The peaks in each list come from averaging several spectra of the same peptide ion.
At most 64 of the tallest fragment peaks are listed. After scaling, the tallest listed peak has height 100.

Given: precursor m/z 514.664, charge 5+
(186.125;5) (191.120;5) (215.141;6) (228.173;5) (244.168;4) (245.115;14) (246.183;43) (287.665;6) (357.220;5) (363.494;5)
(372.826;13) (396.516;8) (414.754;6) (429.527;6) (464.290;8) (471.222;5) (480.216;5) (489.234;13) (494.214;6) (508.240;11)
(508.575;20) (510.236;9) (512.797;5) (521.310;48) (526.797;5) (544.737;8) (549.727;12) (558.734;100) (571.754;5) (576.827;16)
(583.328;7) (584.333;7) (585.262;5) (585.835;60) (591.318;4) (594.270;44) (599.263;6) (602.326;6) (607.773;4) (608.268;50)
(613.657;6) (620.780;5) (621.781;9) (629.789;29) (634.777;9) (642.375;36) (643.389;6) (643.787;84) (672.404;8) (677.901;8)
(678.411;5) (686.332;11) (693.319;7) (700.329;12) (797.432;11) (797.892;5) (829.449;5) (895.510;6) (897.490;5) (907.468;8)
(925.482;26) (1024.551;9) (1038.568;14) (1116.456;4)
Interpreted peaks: 246.18 y2 | 672.40 y6 | 414.75 y7^2 | 464.29 y8^2 | 521.31 y9^2 | 585.84 y10^2 | 642.38 y11^2 | 677.90 y12^2 | 489.23 b5 | 245.12 b5^2 | 602.33 b6 | 494.21 b9^2 | 1116.46 b10 | 558.73 b10^2 | 608.27 b11^2 | 643.79 b12^2 | 700.33 b13^2 | 228.17 y2-H2O | 357.22 y3-H2O | 1024.55 y9-NH3 | 512.80 y9-NH3^2 | 576.83 y10-H2O^2 | 471.22 b5-H2O | 549.73 b10-H2O^2 | 599.26 b11-H2O^2 | 634.78 b12-H2O^2 | 186.13 internal GK | 678.41 y12^2 13C
First choice: SGKSELEAFEVALENVRPTVEVK with a potassium ion in place of a proton (+37.956 Da); the site is not settled
Confidence in the match: very strong
Source protein: Small ribosomal subunit protein uS7 (rpsG, P02359)
Protein's organism: Escherichia coli

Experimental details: In terms of species, the sample is from Escherichia coli. Fragmentation by HCD.